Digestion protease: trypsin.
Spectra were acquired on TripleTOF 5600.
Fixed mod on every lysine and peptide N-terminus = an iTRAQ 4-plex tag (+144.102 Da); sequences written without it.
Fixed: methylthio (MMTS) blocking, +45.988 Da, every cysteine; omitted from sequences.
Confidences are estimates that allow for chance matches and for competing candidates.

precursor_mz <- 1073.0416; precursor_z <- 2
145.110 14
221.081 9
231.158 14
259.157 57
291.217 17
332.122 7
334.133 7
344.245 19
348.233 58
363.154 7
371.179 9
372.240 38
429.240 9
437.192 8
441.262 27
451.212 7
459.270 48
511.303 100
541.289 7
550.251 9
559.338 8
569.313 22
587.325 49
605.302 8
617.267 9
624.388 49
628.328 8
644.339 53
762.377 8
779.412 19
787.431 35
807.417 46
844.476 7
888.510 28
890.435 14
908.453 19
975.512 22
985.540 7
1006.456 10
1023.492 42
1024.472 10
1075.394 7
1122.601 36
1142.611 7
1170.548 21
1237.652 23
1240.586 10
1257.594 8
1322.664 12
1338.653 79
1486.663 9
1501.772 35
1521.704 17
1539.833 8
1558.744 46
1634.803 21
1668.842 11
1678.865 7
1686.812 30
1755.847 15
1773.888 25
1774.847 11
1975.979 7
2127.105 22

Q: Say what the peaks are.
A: [(291.217, "y1 +K"), (348.233, "y2 +G"), (511.303, "y3 +Y"), (624.388, "y4 +I"), (888.510, "y6 +TY"), (975.512, "y7 +S"), (1122.601, "y8 +F"), (1338.653, "y10 +TD"), (1558.744, "y12 +GY"), (1686.812, "y13 +Q"), (259.157, "b1 +N"), (372.240, "b2 +L"), (459.270, "b3 +S"), (587.325, "b4 +Q"), (644.339, "b5 +G"), (807.417, "b6 +Y"), (908.453, "b7 +T"), (1023.492, "b8 +D"), (1170.548, "b9 +F"), (1257.594, "b10 +S"), (1521.704, "b12 +TY"), (1634.803, "b13 +I"), (1755.847, "y14-H2O"), (441.262, "b3-H2O"), (569.313, "b4-H2O"), (890.435, "b7-H2O"), (1006.456, "b8-NH3"), (231.158, "a1"), (344.245, "a2"), (559.338, "a4"), (145.110, "cleaved tag")]

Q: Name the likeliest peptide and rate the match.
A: NLSQGYTDFSTYIYGK [high]

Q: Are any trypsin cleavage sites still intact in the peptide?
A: There are none.

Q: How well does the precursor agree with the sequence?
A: The theoretical value, m/z 1073.0408, yields a relative error of +0.8 ppm.

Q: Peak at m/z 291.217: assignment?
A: m/z 291.217 corresponds to y1, i.e. the last residue (K), charge 1+.

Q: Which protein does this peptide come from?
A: Cyclic nucleotide-binding domain-containing protein (DN052_14160, A0A2W1KL71), residues 146 to 161.